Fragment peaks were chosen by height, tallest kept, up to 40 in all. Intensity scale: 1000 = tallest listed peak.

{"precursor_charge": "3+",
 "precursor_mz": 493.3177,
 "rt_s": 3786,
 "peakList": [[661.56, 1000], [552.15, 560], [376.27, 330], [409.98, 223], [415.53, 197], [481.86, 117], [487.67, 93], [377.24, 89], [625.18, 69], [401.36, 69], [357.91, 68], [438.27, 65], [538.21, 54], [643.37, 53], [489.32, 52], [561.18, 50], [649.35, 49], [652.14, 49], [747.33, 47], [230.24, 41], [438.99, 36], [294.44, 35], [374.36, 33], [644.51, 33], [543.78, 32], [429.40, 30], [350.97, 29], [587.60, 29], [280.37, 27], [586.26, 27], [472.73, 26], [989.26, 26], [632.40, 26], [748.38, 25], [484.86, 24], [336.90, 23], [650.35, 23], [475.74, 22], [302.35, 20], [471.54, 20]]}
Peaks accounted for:
m/z 376.27: y1 +K(tmt)
m/z 747.33: y4 +SRQ
m/z 374.36: y4++
m/z 587.60: b1 +(tmt)-K(tmt)
m/z 409.98: b4++ +SGS
m/z 552.15: b6++ +RQ
m/z 643.37: y3-NH3
m/z 377.24: y1 isotope
m/z 748.38: y4 isotope
Plausible peptides:
#1 (tmt)-K(tmt)SGSRQK(tmt), 30%
#2 (tmt)-K(tmt)SSMPIK(tmt), 25%
Measured neutral mass: 1476.931 Da

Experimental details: Taxonomy: Homo sapiens. Conditions of this sample: run type: fraction series; material: hiPSC-derived pancreatic endocrine cells and adult pancreatic islets (mixed in TMT pool); extract: basic pH reversed-phase peptide fraction. Cleaved with trypsin. Instrument: Orbitrap Fusion (fragmentation by CID). Fragment tolerance: 0.5 m/z.